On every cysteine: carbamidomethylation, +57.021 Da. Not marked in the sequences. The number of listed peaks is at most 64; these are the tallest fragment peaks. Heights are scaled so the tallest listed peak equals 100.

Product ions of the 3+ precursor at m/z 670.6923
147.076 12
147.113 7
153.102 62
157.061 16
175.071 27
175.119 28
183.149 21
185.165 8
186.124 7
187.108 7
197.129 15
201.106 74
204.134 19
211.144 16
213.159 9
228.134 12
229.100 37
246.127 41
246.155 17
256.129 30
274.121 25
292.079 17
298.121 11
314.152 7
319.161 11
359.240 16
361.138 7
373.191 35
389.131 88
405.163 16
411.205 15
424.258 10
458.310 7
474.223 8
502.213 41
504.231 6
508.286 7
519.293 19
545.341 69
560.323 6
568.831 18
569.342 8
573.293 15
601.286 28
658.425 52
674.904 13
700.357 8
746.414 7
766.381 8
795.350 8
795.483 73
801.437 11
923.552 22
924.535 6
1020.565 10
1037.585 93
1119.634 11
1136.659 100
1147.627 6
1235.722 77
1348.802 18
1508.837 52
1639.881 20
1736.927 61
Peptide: SSVPMCLVVNQHLSVLAR
Reliability: secure, 99%
Chemical formula: C86H148N26O25S2
Mass error: +0.0 ppm
Cleavages seen: 16 of 17
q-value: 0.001
Protein's organism: Mus musculus
Observed mass: 2009.055 Da
Residues whose order the peaks leave open: none
Fragment annotation:
147.076 12 a2+
147.113 7 ?
153.102 62 ?
157.061 16 b2-H2O+
175.071 27 b2+
175.119 28 y1+
183.149 21 ?
185.165 8 internal LV-CO
186.124 7 ?
187.108 7 internal SV
197.129 15 internal VP
201.106 74 internal PM-CO
204.134 19 ?
211.144 16 ?
213.159 9 internal LV
228.134 12 ?
229.100 37 internal PM
246.127 41 internal CL-CO
246.155 17 y2+
256.129 30 b3-H2O+
274.121 25 internal CL
292.079 17 internal MC
298.121 11 ?
314.152 7 ?
319.161 11 ?
359.240 16 y3+
361.138 7 ?
373.191 35 internal CLV
389.131 88 internal PMC
405.163 16 internal MCL
411.205 15 ?
424.258 10 ?
458.310 7 y4+
474.223 8 ?
502.213 41 internal PMCL
504.231 6 internal MCLV
508.286 7 ?
519.293 19 y9++
545.341 69 y5+
560.323 6 y10-NH3++
568.831 18 y10++
569.342 8 ?
573.293 15 ?
601.286 28 internal PMCLV
658.425 52 y6+
674.904 13 y12++
700.357 8 ?
746.414 7 y13-NH3++
766.381 8 ?
795.350 8 ?
795.483 73 y7+
801.437 11 ?
923.552 22 y8+
924.535 6 ?
1020.565 10 y9-NH3+
1037.585 93 y9+
1119.634 11 y10-NH3+
1136.659 100 y10+
1147.627 6 ?
1235.722 77 y11+
1348.802 18 y12+
1508.837 52 y13+
1639.881 20 y14+
1736.927 61 y15+

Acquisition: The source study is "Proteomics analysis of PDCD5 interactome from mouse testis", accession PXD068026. The sample originates from Mus musculus. Recorded for this sample: material: testis; genotype: wild type; extract: PDCD5 immunoprecipitate. Proteins were cut into peptides with trypsin. Acquisition instrument: Q Exactive Plus. These are deconvoluted peaks, so an ion of higher charge, the precursor included, can appear at its 1+ m/z.